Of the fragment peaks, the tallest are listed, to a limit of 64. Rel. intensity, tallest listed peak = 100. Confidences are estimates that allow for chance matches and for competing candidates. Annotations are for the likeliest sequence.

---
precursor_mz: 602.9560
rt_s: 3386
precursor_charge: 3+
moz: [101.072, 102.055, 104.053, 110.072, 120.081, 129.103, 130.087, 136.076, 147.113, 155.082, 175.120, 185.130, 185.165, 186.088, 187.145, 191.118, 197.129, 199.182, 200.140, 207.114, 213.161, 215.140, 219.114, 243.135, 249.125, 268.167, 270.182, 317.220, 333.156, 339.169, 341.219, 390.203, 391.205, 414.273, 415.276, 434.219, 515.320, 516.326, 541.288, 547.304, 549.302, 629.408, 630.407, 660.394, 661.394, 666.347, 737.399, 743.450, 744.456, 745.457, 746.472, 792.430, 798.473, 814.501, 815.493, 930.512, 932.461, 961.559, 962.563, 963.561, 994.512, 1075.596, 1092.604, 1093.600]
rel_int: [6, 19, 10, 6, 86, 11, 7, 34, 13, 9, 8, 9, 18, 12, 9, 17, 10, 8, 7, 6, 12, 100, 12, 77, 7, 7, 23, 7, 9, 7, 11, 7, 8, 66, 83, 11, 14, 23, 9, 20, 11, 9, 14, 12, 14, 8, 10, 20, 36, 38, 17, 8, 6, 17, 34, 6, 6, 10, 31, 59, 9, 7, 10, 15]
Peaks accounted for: 136.08: imm. Y, 547.30: y4, 102.06: imm. E, 660.39: y5, 434.22: y3, 104.05: imm. M, 175.12: y1, 101.07: a1, 110.07: imm. H
Leading candidate: QHWESYGQMLLMQR 0.90
Formula: C79H119N23O22S2 | Mass error: +6.6 ppm | Explained intensity: 10% | Taxon: Saccharomyces cerevisiae | Precursor neutral mass: 1805.846 Da | Order not fixed by the main ion series: Q1-M9, M12-Q13

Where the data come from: Sample origin: Saccharomyces cerevisiae. Sample conditions: material: mitochondria; genotype: wild type; method: Orbitrap Exploris 480, DDA positive mode. Digestion protease: trypsin. Fragmentation by HCD.